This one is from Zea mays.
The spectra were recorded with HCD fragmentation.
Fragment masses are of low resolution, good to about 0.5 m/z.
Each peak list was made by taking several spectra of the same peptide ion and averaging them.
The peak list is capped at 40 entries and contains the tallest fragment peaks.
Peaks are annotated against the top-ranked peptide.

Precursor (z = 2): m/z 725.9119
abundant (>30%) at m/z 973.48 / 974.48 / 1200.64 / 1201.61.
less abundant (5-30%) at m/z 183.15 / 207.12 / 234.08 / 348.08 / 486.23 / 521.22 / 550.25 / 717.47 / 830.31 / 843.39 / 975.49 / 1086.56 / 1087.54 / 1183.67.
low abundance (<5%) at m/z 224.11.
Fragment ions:
234.08 → b2-NH3
348.08 → b3-NH3
973.48 → y8
974.48 → y8 13C
1086.56 → y9
1087.54 → y9 13C
1183.67 → y10-NH3
1200.64 → y10
1201.61 → y10 13C
Candidate peptides: {"IHNLPVQEFVVR": "90%"}
Modified residues: none
Monoisotopic mass: 1449.8092 Da
Share of listed intensity explained: 81%
Backbone bonds with an ion: 3 of 11
Residues the ladder does not order: I1-H2, P5-R12